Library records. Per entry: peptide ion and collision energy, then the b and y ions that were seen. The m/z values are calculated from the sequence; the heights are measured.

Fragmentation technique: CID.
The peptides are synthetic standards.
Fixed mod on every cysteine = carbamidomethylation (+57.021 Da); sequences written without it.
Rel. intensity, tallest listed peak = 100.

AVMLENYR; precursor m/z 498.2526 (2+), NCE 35
171.113	17	b2
175.119	2	y1
302.153	22	b3
338.182	6	y2
347.680	1	y5^2
413.200	100	y6^2
415.237	24	b4
452.225	16	y3
462.734	4	y7^2
544.280	11	b5
581.268	49	y4
658.323	3	b6
694.352	51	y5
821.386	2	b7
825.392	90	y6
924.461	1	y7

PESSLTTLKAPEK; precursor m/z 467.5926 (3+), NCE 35
147.113	4	y1
187.108	2	y3^2
227.103	24	b2
276.155	1	y2
286.674	2	y5^2
314.135	4	b3
343.216	7	y6^2
373.208	9	y3
393.740	6	y7^2
401.167	3	b4
444.245	29	y4
444.263	29	y8^2
479.266	1	b9^2
514.251	7	b5
514.785	7	b10^2
544.322	11	y10^2
563.311	4	b11^2
572.340	18	y5
587.838	100	y11^2
615.298	7	b6
627.832	16	b12^2
652.359	51	y12^2
685.424	7	y6
716.346	3	b7
786.472	6	y7
829.430	2	b8
887.520	2	y8
957.525	1	b9
1000.604	1	y9
1028.562	3	b10
1087.636	1	y10
1125.615	1	b11

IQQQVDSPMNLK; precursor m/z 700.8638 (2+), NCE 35
242.150	22	b2
260.197	6	y2
345.186	1	y6^2
370.208	15	b3
374.240	8	y3
452.234	7	y8^2
498.267	21	b4
505.280	4	y4
516.263	4	y9^2
580.292	52	y10^2
597.336	41	b5
602.333	52	y5
644.322	21	y11^2
689.365	52	y6
712.362	17	b6
799.394	23	b7
804.392	100	y7
896.447	3	b8
903.460	44	y8
1027.488	8	b9
1031.519	35	y9
1141.531	9	b10
1159.578	63	y10
1254.615	16	b11

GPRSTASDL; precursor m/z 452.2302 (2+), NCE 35
132.102	3	y1
155.081	1	b2
247.129	17	y2
250.135	1	b5^2
285.653	1	b6^2
311.183	4	b3
329.169	1	b7^2
334.161	8	y3
375.193	1	y7^2
386.683	100	b8^2
398.215	1	b4
405.198	2	y4
423.719	1	y8^2
499.262	5	b5
506.246	1	y5
570.299	23	b6
593.278	2	y6
657.331	27	b7
749.379	1	y7
772.358	26	b8

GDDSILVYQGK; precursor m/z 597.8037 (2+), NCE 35
173.056	1	b2
204.134	5	y2
288.083	2	b3
332.193	14	y3
354.208	1	y6^2
375.115	5	b4
410.750	1	y7^2
454.266	1	y8^2
488.199	35	b5
495.256	93	y4
511.779	2	y9^2
569.293	2	y10^2
594.325	1	y5
601.283	1	b6
700.351	58	b7
707.409	100	y6
820.493	9	y7
863.415	13	b8
907.525	4	y8
991.473	11	b9
1022.552	2	y9
1048.495	2	b10

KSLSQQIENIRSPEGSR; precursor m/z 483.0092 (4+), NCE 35
160.090	1	y3^2
175.119	1	y1
208.629	1	b4^2
216.134	1	b2
262.151	1	y2
263.472	6	y7^3
272.658	2	b5^2
273.138	3	y5^2
301.167	1	y8^3
316.654	1	y6^2
319.172	4	y3
329.218	5	b3
336.687	18	b6^2
339.181	3	y9^3
382.195	10	y10^3
393.229	27	b7^2
394.704	16	y7^2
416.250	4	b4
419.890	15	y11^3
433.246	3	b11^3
448.215	4	y4
451.246	18	y8^2
457.751	20	b8^2
462.256	1	b12^3
462.576	9	y12^3
494.607	2	b13^3
505.262	3	y13^3
508.268	64	y9^2
514.772	6	b9^2
534.273	8	y14^3
544.309	10	b5
545.268	5	y5
571.314	8	b10^2
572.789	100	y10^2
585.639	1	b16^3
600.978	3	y16^3
629.331	50	y11^2
632.300	2	y6
649.365	2	b11^2
672.367	28	b6
693.360	18	y12^2
741.407	1	b13^2
757.390	1	y13^2
785.452	6	b7
788.401	1	y7
800.906	1	y14^2
805.928	1	b14^2
834.439	1	b15^2
857.448	1	y15^2
914.494	1	b8
1015.528	1	y9
1028.537	1	b9